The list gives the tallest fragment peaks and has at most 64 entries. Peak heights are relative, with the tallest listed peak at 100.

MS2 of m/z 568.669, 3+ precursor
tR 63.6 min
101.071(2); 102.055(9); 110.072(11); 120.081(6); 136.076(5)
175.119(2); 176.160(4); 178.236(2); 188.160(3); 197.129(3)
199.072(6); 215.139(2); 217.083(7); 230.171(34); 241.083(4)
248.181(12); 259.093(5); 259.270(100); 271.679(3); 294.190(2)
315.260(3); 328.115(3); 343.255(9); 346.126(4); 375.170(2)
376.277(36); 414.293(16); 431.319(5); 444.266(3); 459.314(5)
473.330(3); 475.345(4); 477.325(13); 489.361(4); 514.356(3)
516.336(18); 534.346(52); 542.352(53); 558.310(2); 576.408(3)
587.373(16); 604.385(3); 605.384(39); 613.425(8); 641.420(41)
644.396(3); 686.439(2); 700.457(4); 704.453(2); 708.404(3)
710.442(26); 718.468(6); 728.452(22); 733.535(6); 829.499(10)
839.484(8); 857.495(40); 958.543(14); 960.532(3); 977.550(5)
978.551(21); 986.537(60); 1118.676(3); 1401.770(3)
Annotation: y1 +K[TMT6plex] = 376.277; y2 +T = 477.325; y3 +G = 534.346; y4 +A = 605.384; y5 +I = 718.468; b1 +[TMT6plex]-L = 343.255; b2 +A = 414.293; b3 +Q = 542.352; b4 +V = 641.420; b5 +S = 728.452; b6 +E = 857.495; b7 +E = 986.537; y2-H2O = 459.314; y3-H2O = 516.336; y4-H2O = 587.373; y4-H2O^2 = 294.190; y5-H2O = 700.457; y6-H2O = 829.499; y7-H2O = 958.543; b5-H2O = 710.442; b6-H2O = 839.484; a1 = 315.260; a3 = 514.356; a4 = 613.425; internal-SE-H2O = 199.072; internal-SE = 217.083; internal-EE-H2O = 241.083; internal-EE = 259.093; internal-SEE-H2O = 328.115; internal-SEE = 346.126; Q immonium = 101.071; E immonium = 102.055; intact tag = 230.171
Candidates, best first:
- [TMT6plex]-LAQVSEEIAGTK[TMT6plex] (0.99)
Theoretical neutral mass: 1702.9871 Da | Bonds covered: 11 of 11 | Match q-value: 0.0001 | Protein match: 4-hydroxy-3-methylbut-2-enyl diphosphate reductase (ispH, P54473) | Residues: 232-243 | Organism: Bacillus subtilis | Order not fixed by the main ion series: none

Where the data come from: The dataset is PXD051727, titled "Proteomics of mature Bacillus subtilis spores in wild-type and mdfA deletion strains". Organism of origin: Bacillus subtilis PY79. Sample details: strain: PY79; material: mature spores; extract: high pH reversed-phase peptide fraction; fraction: 4. The proteins were cleaved with trypsin. MS used: Orbitrap Fusion.